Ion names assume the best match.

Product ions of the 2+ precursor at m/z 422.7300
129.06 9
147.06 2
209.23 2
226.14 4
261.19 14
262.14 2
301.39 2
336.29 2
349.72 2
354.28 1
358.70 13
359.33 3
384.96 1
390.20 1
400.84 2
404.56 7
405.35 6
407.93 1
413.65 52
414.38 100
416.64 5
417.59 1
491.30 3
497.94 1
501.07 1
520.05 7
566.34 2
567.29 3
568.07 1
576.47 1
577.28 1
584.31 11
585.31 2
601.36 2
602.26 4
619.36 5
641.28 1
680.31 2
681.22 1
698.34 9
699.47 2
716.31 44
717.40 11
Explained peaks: y3+ at 261.19; y5+ at 491.30; y6+ at 619.36; y7+ at 716.31; y7++ at 358.70; b2+ at 226.14; b5+ at 584.31; b7+ at 698.34; y1-H2O+ at 129.06; y6-H2O+ at 601.36; y6-NH3+ at 602.26; b2-NH3+ at 209.23; b3-H2O+ at 336.29; b5-H2O+ at 566.34; b5-NH3+ at 567.29; prec-H2O++ at 413.65; b5+ isotope at 585.31; b7+ isotope at 699.47; y7+ isotope at 717.40
Ranking:
1) KPQTEGGK (99%)
PTMs: none | Elemental formula: C35H61N11O13 | Share of listed intensity explained: 56% | Backbone bonds with an ion: 5 of 7 | Protein match: Arabinogalactan oligomer / maltooligosaccharide transport system substrate-binding protein (SAMN02745229_03142, A0A1M6BE07) | Protein positions: 339-346 | Species: Butyrivibrio fibrisolvens | Precursor neutral mass: 843.445 Da

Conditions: The proteins were cleaved with trypsin. Fragmentation method: CID. MS2 resolution: low (0.5 m/z tolerance).